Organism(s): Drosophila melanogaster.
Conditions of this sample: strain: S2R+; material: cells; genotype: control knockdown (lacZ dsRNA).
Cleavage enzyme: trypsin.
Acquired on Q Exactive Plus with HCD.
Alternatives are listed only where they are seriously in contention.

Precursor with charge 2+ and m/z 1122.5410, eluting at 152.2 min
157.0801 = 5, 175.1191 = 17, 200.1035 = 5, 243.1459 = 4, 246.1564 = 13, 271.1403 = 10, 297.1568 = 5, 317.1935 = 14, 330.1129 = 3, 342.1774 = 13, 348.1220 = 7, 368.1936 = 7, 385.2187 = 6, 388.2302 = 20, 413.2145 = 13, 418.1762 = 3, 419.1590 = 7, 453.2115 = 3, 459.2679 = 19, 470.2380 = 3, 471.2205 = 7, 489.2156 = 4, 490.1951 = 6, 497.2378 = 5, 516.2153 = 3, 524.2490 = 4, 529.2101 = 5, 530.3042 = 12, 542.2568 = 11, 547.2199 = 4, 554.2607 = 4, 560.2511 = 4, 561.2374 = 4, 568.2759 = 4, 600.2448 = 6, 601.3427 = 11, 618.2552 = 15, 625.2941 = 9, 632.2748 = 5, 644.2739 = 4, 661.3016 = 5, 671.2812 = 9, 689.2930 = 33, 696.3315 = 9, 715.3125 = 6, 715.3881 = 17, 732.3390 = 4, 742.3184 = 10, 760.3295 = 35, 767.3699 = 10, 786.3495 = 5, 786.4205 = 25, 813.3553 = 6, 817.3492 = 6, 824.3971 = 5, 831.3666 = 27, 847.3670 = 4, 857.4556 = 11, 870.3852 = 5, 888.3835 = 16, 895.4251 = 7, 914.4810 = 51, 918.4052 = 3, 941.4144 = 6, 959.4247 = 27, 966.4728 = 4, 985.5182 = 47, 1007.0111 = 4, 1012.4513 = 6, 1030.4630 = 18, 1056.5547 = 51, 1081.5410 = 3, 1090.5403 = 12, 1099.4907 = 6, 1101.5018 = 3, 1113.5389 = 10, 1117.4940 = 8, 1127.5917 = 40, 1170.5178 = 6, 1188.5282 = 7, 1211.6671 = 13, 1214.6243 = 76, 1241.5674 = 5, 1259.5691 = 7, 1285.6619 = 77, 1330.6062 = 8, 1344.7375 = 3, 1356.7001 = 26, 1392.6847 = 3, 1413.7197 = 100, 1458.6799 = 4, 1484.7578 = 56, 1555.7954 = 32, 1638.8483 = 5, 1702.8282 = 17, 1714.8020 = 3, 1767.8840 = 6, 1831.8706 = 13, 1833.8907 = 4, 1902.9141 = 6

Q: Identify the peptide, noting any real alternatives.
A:
1) AAGAAAEM[Oxidation]AAGAASAAAGAANAAAAAAR [0.99]

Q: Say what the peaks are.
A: 175.1191: y1+, 200.1035: b3+, 243.1459: a4+, 246.1564: y2+, 271.1403: b4+, 317.1935: y3+, 330.1129: internal AEM[Oxidation]-H2O, 342.1774: b5+, 348.1220: internal AEM[Oxidation], 385.2187: a6+, 388.2302: y4+, 413.2145: b6+, 419.1590: internal AAEM[Oxidation], 459.2679: y5+, 524.2490: b7-H2O+, 530.3042: y6+, 542.2568: b7+, 601.3427: y7+, 625.2941: b8-CH4SO+, 661.3016: a8+, 671.2812: b8-H2O+, 689.2930: b8+, 696.3315: b9-CH4SO+, 715.3881: y8+, 732.3390: a9+, 742.3184: b9-H2O+, 760.3295: b9+, 767.3699: b10-CH4SO+, 786.4205: y9+, 813.3553: b10-H2O+, 831.3666: b10+, 857.4556: y10+, 870.3852: b11-H2O+, 888.3835: b11+, 895.4251: b12-CH4SO+, 914.4810: y11+, 941.4144: b12-H2O+, 959.4247: b12+, 985.5182: y12+, 1012.4513: b13-H2O+, 1030.4630: b13+, 1056.5547: y13+, 1090.5403: precursor-CH4SO++, 1099.4907: b14-H2O+, 1113.5389: precursor-H2O++, 1117.4940: b14+, 1127.5917: y14+, 1170.5178: b15-H2O+, 1188.5282: b15+, 1214.6243: y15+, 1241.5674: b16-H2O+, 1259.5691: b16+, 1285.6619: y16+, 1330.6062: b17+, 1356.7001: y17+, 1413.7197: y18+, 1484.7578: y19+, 1555.7954: y20+, 1702.8282: y21+, 1767.8840: y22-CH4SO+, 1831.8706: y22+, 1902.9141: y23+

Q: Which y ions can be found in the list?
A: y1, y2, y3, y4, y5, y6, y7, y8, y9, y10, y11, y12, y13, y14, y15, y16, y17, y18, y19, y20, y21, y22 and y23.

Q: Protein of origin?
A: Large proline-rich protein BAG6 (clone 2.45, B7Z0D3), residues 524 to 551 (shared; other genes: 2).